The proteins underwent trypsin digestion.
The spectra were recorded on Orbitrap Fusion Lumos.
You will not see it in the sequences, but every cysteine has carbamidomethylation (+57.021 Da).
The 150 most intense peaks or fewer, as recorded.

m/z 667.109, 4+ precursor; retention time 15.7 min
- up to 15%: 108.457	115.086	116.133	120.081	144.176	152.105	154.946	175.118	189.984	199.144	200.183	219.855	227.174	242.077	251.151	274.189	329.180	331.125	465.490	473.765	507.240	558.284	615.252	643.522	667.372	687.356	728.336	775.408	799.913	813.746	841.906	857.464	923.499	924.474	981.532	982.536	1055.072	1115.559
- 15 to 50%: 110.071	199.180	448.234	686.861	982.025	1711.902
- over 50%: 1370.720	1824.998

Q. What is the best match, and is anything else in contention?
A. LLDSGAFHLLLDVRPQVEVDICR
Reliability: confident
Alternative assignments: -

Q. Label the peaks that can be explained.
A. 175.118 y(1), 448.234 y(3), 1115.559 y(9), 558.284 y(9)++, 1370.720 y(11), 799.913 y(13)++, 1711.902 y(14), 1824.998 y(15), 981.532 y(16)++, 1055.072 y(17)++, 775.408 y(20)+++, 813.746 y(21)+++, 227.174 b(2), 199.180 a(2), 251.151 HL internal, 331.125 DSGA internal, 110.071 Imm-H, 120.081 Imm-F, 200.183 a(2) isotope

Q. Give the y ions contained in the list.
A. y1, y3, y9, y11, y13, y14, y15, y16, y17, y20 and y21.

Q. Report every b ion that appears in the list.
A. b2.

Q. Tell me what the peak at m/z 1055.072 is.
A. m/z 1055.072 = y(17)++; the last 17 residues (FHLLLDVRPQVEVDICR), charge 2+.

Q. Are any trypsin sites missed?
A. It has none.